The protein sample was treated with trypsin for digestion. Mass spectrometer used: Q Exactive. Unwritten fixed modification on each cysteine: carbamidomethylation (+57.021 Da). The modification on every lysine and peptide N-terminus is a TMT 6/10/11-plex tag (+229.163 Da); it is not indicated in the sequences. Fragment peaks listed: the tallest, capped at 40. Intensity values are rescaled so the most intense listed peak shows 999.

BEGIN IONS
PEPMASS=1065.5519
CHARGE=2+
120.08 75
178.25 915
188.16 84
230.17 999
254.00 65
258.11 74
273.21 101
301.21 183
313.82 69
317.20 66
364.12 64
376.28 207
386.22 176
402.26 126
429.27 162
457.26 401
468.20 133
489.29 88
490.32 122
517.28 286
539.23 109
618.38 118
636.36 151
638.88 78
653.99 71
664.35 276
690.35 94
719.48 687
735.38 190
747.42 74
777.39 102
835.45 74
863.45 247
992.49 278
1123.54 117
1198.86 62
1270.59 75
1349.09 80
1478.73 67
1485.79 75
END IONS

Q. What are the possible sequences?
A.
1. AESFAQEMFIEQNK (99%)

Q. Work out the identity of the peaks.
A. 376.28 = y1, 490.32 = y2, 618.38 = y3, 747.42 = y4, 301.21 = b1, 517.28 = b3, 664.35 = b4, 735.38 = b5, 863.45 = b6, 992.49 = b7, 1123.54 = b8, 1270.59 = b9, 273.21 = a1, 402.26 = a2, 489.29 = a3, 636.36 = a4, 835.45 = a6, 120.08 = imm(F), 230.17 = cleaved tag

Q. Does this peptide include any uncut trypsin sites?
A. Missed cleavages: none.

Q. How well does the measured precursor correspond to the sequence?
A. The calculated m/z is 1065.5507, so the error is +1.1 ppm.

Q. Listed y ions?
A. y1, y2, y3 and y4.

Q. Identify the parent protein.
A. Shootin-1 (SHTN1, A0MZ66), residues 231 to 244.